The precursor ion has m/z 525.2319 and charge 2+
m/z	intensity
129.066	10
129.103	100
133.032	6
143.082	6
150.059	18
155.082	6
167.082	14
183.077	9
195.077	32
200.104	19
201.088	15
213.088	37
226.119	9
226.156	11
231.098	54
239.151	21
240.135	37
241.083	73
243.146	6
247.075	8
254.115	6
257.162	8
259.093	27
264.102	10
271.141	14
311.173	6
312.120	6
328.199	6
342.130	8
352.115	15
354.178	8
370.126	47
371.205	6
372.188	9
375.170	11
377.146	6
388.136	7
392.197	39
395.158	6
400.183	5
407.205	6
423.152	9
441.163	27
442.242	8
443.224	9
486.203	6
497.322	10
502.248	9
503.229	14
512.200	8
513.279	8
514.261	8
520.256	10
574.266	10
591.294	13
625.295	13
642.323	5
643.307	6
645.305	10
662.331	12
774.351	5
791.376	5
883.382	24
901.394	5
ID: EEEAAQKNM
Confidence: very strong, 99%
PTMs: none
Molecular formula: C41H68N12O18S
Calculated mass: 1048.4495 Da
Share of listed intensity explained: 55%
Bond coverage: 7 of 8
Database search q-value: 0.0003
Organism: Homo sapiens
Precursor neutral mass: 1048.449 Da
What each peak is:
ion	m/z
int(AA)	143.08
y1+	150.06
int(EA-H2O)	183.08
int(AQ)	200.10
int(EA)	201.09
a2+	231.10
b2-H2O+	241.08
int(KN)	243.15
y2-NH3+	247.08
int(QK)	257.16
b2+	259.09
y2+	264.10
int(AAQ)	271.14
int(AQK)	328.20
b3-H2O+	370.13
int(QKN)	371.21
y3-NH3+	375.17
b3+	388.14
y3+	392.20
int(EAAQ)	400.18
b4-H2O+	441.16
int(AQKN)	442.24
y4-H2O+	502.25
y4-NH3+	503.23
b5-H2O+	512.20
y4+	520.26
y5-NH3+	574.27
y5+	591.29
y6-NH3+	645.31
y6+	662.33
y7-NH3+	774.35
y7+	791.38
b8-NH3+	883.38

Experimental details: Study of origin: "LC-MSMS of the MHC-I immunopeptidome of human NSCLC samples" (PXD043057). The specimen is from Homo sapiens. Experimental condition: material: lung tumor tissue; clinical group: non-small cell lung carcinoma; extract: MHC class I immunoprecipitation (W6/32), eluted peptides. No protease was used to prepare these peptides. The peptides were measured on orbitrap.